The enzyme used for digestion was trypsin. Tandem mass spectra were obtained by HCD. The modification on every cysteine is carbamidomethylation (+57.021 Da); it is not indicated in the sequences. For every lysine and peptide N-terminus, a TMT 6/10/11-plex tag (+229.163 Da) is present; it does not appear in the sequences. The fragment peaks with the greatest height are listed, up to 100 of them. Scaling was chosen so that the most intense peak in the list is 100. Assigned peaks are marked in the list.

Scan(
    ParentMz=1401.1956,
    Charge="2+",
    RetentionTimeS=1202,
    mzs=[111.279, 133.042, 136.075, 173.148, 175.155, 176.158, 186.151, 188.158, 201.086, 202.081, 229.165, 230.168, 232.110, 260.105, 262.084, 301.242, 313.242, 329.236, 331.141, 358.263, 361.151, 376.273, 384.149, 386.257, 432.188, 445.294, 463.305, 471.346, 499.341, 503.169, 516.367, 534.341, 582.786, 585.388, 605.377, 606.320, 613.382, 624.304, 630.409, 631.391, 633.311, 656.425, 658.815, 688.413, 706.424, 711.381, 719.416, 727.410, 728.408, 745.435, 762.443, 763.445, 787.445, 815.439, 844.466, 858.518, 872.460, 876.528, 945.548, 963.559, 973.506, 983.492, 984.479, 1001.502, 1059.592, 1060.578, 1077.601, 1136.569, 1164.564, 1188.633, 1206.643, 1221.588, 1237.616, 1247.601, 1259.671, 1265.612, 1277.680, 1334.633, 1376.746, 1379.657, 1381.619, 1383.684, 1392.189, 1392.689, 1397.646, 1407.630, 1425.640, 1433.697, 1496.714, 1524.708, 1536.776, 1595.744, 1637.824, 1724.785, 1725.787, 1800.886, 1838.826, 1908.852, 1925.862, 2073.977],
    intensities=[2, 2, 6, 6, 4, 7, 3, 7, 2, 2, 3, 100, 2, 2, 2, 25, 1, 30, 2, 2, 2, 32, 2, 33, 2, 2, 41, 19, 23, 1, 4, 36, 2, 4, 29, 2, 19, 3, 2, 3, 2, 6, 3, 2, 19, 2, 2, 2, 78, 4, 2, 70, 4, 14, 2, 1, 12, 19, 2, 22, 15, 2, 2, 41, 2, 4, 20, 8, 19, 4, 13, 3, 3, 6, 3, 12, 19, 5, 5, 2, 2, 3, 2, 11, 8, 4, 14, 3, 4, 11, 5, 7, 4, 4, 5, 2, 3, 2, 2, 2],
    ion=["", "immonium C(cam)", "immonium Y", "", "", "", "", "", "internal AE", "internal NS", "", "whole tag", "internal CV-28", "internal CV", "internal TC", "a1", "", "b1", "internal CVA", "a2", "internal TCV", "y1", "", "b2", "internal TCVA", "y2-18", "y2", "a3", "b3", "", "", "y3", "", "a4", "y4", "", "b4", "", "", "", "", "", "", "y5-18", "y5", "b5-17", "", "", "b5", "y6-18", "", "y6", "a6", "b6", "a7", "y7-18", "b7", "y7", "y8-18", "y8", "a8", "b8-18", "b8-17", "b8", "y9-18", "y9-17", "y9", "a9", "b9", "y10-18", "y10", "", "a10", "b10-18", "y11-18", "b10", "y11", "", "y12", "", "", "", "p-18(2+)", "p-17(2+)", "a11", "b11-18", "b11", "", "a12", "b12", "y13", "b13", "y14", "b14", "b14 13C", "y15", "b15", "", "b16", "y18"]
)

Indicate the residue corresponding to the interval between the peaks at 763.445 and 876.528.
A residue mass of 113.084, that of leucine or isoleucine (L/I), matches the observed gap of 113.083.

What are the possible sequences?
VGINDSGEYTCVAENSIGTAASK
Certainty: very strong
Close rivals: none close